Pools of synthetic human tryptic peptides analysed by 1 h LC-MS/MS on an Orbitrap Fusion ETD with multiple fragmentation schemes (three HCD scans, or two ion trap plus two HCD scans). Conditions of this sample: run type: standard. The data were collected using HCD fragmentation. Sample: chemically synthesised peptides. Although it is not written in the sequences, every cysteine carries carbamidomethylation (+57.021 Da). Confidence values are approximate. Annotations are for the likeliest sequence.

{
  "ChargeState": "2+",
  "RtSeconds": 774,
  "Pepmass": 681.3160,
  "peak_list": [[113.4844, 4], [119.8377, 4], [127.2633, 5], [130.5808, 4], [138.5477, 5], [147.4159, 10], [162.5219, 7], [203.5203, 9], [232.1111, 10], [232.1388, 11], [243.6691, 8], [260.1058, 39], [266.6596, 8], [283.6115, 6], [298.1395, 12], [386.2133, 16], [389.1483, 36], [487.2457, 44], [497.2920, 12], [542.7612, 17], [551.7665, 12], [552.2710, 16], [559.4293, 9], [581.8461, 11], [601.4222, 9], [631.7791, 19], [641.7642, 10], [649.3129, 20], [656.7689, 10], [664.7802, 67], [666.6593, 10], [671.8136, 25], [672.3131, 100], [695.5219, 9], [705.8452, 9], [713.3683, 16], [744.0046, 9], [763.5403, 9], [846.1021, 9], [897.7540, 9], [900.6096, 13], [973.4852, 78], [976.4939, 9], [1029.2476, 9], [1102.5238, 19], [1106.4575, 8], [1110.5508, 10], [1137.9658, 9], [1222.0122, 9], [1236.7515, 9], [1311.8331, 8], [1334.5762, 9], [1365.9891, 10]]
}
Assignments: 232.1388 (y2) | 497.2920 (y4) | 713.3683 (y6) | 973.4852 (y8) | 487.2457 (y8^2) | 1102.5238 (y9) | 551.7665 (y9^2) | 631.7791 (y10^2) | 260.1058 (b2) | 389.1483 (b3) | 542.7612 (y9-18^2) | 232.1111 (a2) | 672.3131 (precursor-18^2) | 552.2710 (y9^2 13C)
Top candidate: VCEPYTDHKGR
Posterior probability: 0.99
Molecular formula: C57H88N18O19S
Calculated monoisotopic mass: 1360.6194 Da
Bond coverage: 6 of 10
Neutral mass: 1360.617 Da
Order taken from the database: P4-Y5, T6-D7, H8-K9, G10-R11